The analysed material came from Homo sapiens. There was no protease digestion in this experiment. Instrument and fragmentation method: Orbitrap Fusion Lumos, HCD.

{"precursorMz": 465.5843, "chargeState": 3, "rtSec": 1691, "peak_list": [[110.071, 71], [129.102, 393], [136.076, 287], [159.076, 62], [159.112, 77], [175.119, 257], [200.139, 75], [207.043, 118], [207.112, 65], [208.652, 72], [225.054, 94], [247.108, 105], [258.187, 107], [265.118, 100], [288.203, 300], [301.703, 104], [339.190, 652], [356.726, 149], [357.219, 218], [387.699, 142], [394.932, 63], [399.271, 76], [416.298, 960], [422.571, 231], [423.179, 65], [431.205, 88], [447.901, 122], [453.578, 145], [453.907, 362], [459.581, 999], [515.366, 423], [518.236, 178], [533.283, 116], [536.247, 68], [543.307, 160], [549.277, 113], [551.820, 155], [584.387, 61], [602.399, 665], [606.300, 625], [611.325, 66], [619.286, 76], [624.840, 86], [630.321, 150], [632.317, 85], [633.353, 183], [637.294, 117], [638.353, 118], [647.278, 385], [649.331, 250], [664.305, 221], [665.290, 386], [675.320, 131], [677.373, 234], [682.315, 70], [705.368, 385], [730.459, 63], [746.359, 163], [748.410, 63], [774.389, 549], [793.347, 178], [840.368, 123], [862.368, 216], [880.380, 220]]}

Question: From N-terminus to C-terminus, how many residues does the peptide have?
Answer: The peptide has 11 residues.

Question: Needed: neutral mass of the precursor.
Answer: Multiplying (m/z − 1.00728) by 3 gives a neutral mass of 1393.731 Da.

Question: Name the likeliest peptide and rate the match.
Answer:
1. EYRSEQSVKLR: very high

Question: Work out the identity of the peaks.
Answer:
imm. Y 136.076
y1 175.119
y3-NH3(2+) 200.139
y3(2+) 208.652
y4(2+) 258.187
a2 265.118
y2 288.203
y5(2+) 301.703
y6-H2O(2+) 356.726
y6-NH3(2+) 357.219
y3-NH3 399.271
y3 416.298
y10(3+) 422.571
b3-H2O 431.205
prec-H2O(3+) 459.581
y4 515.366
b4-H2O 518.236
b4 536.247
y9-NH3(2+) 543.307
y9(2+) 551.820
y5-H2O 584.387
y5 602.399
y10-NH3(2+) 624.840
y10(2+) 633.353
a5 637.294
b5-H2O 647.278
b5 665.290
y6 730.459
b6 793.347
b7-H2O 862.368
b7 880.380